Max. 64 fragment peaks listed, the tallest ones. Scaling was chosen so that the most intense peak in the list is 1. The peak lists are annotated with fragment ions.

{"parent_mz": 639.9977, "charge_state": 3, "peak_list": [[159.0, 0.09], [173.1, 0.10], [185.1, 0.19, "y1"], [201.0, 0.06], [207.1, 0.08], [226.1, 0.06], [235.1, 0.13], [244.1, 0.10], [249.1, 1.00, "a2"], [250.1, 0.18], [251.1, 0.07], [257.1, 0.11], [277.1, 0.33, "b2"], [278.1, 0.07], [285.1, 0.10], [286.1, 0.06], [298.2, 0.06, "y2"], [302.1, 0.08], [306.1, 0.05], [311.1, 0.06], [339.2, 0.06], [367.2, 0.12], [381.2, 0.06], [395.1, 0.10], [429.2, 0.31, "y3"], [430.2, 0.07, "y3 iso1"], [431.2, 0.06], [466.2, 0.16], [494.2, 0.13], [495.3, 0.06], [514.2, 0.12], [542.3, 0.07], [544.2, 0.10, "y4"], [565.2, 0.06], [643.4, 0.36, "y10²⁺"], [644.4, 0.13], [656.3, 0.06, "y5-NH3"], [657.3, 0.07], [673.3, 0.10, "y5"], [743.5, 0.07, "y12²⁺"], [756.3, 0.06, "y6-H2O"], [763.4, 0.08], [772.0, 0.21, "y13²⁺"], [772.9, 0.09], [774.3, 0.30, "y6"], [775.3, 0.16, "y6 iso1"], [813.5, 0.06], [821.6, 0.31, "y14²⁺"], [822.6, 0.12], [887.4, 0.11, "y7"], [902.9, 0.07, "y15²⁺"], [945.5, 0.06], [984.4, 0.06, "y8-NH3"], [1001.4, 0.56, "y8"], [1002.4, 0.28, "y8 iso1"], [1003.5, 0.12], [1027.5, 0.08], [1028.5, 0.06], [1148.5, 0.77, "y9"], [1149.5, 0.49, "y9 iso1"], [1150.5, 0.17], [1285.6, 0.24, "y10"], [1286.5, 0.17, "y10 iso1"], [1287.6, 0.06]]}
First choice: LYVGSLHFNITEDMLR(+10)
Assignment confidence: firm
Mods: a heavy SILAC label on R16
Elemental formula: C80[13C]6H134N18[15N]4O25S
Theoretical neutral mass: 1916.9694 Da
Intensity explained: 65%
Backbone bonds with an ion: 14 of 15
Observed mass: 1916.971 Da
Residues whose order the peaks leave open: S5-L6

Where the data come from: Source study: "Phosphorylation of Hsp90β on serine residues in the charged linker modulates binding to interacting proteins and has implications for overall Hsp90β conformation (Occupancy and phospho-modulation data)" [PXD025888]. The sample was sourced from Homo sapiens. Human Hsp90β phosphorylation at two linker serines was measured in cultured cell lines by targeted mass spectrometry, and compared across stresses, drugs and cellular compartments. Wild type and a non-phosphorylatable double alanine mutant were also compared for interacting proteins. Measurements were performed with Orbitrap Fusion as the instrument. Fragments were measured at unit resolution, so match them within 0.5 m/z.